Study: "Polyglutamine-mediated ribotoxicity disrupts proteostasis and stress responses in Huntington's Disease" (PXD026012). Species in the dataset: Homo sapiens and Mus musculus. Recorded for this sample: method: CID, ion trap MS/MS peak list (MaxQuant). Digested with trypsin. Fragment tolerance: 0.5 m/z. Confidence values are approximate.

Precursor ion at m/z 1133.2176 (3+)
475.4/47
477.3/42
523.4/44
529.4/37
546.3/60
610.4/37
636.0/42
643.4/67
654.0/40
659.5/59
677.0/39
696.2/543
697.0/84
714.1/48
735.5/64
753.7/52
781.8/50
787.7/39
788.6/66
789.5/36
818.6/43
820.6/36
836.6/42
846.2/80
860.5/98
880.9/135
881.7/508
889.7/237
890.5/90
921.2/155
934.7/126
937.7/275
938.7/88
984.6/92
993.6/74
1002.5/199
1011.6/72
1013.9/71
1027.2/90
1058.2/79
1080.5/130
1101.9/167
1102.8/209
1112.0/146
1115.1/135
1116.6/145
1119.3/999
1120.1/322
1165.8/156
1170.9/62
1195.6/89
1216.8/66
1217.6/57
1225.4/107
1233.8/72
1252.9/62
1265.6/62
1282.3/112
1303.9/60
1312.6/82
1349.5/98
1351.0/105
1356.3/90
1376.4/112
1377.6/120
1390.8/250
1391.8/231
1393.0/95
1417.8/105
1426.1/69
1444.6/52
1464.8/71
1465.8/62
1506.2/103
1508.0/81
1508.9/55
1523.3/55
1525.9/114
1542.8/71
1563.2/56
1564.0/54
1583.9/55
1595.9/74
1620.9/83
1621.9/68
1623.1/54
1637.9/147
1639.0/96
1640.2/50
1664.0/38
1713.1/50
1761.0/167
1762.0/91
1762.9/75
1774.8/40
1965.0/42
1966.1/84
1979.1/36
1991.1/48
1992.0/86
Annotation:
y4-17	529.4
y4	546.3
y5	659.5
y11^2+	696.2
y6	788.6
y6 13C	789.5
b7	836.6
y15^2+	880.9
y7	889.7
y7 13C	890.5
y16^2+	937.7
y8-18	984.6
y8 or y17^2+	1002.5
b9	1080.5
y9	1165.8
b10	1195.6
y21^2+	1225.4
y11	1390.8
y11 13C	1391.8
b25-18^2+	1417.8
b14	1637.9
b14 13C	1639.0
y14	1664.0
y15	1761.0
y15 13C	1762.0
Top hit: [Carbamyl]-LAQDDLHIMDSLELPTGDPQYLTELAHYR
Confidence: 0.70
Alternatives: none
Precursor neutral mass: 3396.631 Da